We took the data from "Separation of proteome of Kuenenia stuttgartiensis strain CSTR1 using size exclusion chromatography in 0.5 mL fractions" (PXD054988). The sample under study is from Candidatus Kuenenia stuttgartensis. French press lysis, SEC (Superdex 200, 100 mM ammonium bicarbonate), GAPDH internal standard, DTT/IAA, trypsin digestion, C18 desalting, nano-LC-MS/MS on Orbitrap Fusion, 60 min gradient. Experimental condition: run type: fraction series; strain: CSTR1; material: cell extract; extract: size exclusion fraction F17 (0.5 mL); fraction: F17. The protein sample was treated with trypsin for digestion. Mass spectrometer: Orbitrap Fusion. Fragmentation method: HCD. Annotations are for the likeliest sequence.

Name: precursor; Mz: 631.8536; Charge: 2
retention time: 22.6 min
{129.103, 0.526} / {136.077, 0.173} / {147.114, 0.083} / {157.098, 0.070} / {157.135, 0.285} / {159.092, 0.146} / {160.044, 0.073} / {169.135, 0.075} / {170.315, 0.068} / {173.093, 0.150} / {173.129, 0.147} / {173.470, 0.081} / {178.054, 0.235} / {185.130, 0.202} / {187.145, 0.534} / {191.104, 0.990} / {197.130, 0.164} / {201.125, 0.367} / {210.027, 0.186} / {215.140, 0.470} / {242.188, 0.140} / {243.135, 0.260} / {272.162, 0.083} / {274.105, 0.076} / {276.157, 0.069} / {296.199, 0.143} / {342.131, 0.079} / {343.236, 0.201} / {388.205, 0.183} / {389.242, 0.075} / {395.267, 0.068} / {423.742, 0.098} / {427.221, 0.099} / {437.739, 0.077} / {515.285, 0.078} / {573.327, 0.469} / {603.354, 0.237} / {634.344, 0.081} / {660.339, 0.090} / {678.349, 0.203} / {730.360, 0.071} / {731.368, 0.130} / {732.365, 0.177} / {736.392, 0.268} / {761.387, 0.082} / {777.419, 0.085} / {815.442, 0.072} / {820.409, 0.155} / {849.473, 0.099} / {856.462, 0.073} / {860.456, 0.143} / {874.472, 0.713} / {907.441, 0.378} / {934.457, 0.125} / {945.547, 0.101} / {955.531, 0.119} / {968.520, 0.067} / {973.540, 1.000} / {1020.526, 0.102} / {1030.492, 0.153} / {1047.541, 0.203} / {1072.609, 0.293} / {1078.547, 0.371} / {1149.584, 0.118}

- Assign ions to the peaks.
  191.104 [y2+], 389.242 [y4+], 242.188 [b2+], 343.236 [b3+], 515.285 [b5+], 678.349 [b6+], 388.205 [b7++], 874.472 [b8+], 437.739 [b8++], 973.540 [b9+], 1072.609 [b10+], 173.093 [y2-H2O+], 272.162 [y3-H2O+], 660.339 [b6-H2O+], 856.462 [b8-H2O+], 955.531 [b9-H2O+], 945.547 [a9+], 274.105 [int(TGD)], 296.199 [int(PVV)], 395.267 [int(PVVV)], 136.077 [immonium Y]

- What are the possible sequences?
  LKTGDYPVVVTA (confidence 0.99)

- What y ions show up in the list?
  y2 and y4.

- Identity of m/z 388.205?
  Assignment for m/z 388.205: b7++, i.e. the first 7 residues (LKTGDYP), charge 2+.

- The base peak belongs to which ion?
  m/z 973.540, ion b9+, the first 9 residues (LKTGDYPVV), charge 1+.

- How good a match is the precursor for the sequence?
  Theoretical m/z 631.8532; mass error +0.7 ppm.